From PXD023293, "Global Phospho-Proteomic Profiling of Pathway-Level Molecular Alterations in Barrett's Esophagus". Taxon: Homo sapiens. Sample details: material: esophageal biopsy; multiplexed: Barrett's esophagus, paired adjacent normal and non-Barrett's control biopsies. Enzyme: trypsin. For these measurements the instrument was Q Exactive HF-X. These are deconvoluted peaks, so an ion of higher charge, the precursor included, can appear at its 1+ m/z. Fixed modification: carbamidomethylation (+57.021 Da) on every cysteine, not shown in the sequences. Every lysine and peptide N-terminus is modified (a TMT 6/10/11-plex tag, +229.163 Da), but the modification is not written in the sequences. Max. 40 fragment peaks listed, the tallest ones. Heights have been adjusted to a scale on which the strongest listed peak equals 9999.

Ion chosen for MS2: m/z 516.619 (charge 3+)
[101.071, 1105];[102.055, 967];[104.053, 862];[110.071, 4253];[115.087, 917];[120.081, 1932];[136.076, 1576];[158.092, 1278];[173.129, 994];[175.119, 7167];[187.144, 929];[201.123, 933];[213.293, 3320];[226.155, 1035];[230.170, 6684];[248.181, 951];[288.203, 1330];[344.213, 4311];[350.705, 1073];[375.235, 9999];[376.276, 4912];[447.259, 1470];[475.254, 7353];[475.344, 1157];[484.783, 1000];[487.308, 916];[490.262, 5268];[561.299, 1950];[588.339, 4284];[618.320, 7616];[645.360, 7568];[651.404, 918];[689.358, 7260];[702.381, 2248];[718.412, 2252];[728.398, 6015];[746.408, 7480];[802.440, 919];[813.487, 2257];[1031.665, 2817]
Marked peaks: 175.119: y1, 288.203: y2, 375.235: y3, 490.262: y4, 561.299: y5, 618.320: y6, 689.358: y7, 802.440: y8, 344.213: b1, 475.254: b2, 588.339: b3, 645.360: b4, 746.408: b5, 158.092: y1-NH3, 728.398: b5-H2O, 447.259: a2, 718.412: a5, 173.129: internal SL-CO, 201.123: internal SL, 104.053: immonium M, 230.170: whole tag
Peptide call: NMLGTLAGAN[+0.9840]SLR
Match confidence: confident
PTMs: deamidation on N10
Share of listed intensity explained: 73%
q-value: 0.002
Taxon: Homo sapiens
Precursor neutral mass: 1546.835 Da
Order not fixed by the main ion series: none